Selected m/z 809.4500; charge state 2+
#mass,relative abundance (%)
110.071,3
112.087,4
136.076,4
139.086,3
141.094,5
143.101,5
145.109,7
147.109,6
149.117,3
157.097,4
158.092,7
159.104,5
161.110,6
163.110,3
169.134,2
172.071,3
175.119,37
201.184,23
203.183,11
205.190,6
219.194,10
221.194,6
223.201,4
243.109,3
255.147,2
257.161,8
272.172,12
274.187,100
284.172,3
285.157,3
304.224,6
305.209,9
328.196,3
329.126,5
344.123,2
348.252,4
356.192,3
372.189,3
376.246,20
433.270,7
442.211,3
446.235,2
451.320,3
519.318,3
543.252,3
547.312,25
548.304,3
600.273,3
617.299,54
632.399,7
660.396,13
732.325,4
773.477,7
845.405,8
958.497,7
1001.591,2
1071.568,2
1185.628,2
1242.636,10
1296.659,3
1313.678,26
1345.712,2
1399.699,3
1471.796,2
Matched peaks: y2 274.187 | y6 617.299 | y1 175.119 | b3 547.312 | b1 376.246 | b4 660.396 | y12 1242.636 | whole tag 305.209 | y2-NH3 257.161 | y8 845.405 | b2 433.270 | y9 958.497 | b5 773.477 | y1-NH3 158.092 | a4 632.399 | y7 732.325 | a1 348.252 | imm R-NH3 112.087 | y6-NH3 600.273 | int GNI 285.157 | y5-NH3 543.252 | a3 519.318 | y3-NH3 372.189 | int GN 172.071 | y4 446.235 | b7 1001.591 | y11 1185.628 | y10 1071.568
Best hit: (+304.21)-AGNILLDGNGDVR (99%)
Mods: an iTRAQ 8-plex tag on the N-terminus
Chemical formula: C61[13C]7H116N21[15N]O23
Calculated monoisotopic mass: 1616.8789 Da
Precursor error: +4.1 ppm
Explained intensity: 64%
Backbone bonds with an ion: 10 of 12
Protein match: Protein kinase domain-containing protein (PTTT1_LOCUS27610, A0A8J9S6Z1)
Location: 173-185
Taxon: Phaeodactylum tricornutum
Order not fixed by the main ion series: G8-N9, G10-D11

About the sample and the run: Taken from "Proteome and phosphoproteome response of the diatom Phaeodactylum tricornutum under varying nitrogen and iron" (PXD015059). Taxonomy: Phaeodactylum tricornutum. Sample conditions: material: cells. The proteins were cleaved with trypsin. The mass spectrometer was LTQ Orbitrap Velos.